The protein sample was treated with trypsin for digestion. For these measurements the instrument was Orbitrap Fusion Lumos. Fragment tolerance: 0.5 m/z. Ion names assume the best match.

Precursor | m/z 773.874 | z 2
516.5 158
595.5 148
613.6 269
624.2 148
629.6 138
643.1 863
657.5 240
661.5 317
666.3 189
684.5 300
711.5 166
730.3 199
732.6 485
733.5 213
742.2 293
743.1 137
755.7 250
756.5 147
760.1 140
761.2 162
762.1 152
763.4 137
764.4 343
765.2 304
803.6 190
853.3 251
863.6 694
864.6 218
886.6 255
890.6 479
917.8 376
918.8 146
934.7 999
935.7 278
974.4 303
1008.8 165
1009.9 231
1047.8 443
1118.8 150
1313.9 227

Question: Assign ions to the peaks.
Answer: b6-H2O 595.5, b6 613.6, y6 661.5, b7 684.5, y7 732.6, y7 13C 733.5, parent-H2O++ 764.4, y8 863.6, y8 13C 864.6, b9 886.6, y9 934.7, y9 13C 935.7, y10 1047.8, y11 1118.8, b13 1313.9

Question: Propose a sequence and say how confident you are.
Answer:
1) SPDEALAMADQIASK (confidence 99%)